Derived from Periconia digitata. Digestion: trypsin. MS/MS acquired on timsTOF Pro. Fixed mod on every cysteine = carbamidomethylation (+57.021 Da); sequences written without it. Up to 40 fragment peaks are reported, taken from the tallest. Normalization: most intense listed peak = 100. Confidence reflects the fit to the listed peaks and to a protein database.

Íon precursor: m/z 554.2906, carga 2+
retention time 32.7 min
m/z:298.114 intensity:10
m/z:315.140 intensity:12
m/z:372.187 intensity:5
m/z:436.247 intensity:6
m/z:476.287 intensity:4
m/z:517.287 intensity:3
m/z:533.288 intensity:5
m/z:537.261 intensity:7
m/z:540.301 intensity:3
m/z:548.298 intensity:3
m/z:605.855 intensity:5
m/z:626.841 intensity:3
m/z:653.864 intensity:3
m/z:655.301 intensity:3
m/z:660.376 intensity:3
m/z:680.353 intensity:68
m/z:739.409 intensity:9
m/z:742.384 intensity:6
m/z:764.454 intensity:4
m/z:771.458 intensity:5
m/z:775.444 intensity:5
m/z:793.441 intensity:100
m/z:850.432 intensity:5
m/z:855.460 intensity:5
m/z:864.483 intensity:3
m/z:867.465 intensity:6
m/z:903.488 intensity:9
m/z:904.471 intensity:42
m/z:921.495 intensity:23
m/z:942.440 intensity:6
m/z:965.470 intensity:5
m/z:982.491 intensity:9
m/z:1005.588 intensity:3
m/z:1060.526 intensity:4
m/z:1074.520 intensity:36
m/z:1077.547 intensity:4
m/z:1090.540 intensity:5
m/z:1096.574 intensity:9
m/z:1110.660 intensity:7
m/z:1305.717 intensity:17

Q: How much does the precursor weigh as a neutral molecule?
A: Computed: 1106.567 Da. Method: (m/z − 1.00728) × 2.

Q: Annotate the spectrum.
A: 298.114 -> b2-NH3 | 315.140 -> b2 | 533.288 -> y5 | 680.353 -> y6 | 742.384 -> b6-NH3 | 793.441 -> y7 | 903.488 -> y8-H2O | 904.471 -> y8-NH3 | 921.495 -> y8

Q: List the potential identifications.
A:
* WQIFLADSK (confidence 99%)

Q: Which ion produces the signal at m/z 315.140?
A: Ion b2 is the peak at m/z 315.140: the first 2 residues (WQ), charge 1+.

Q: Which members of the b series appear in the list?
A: b2.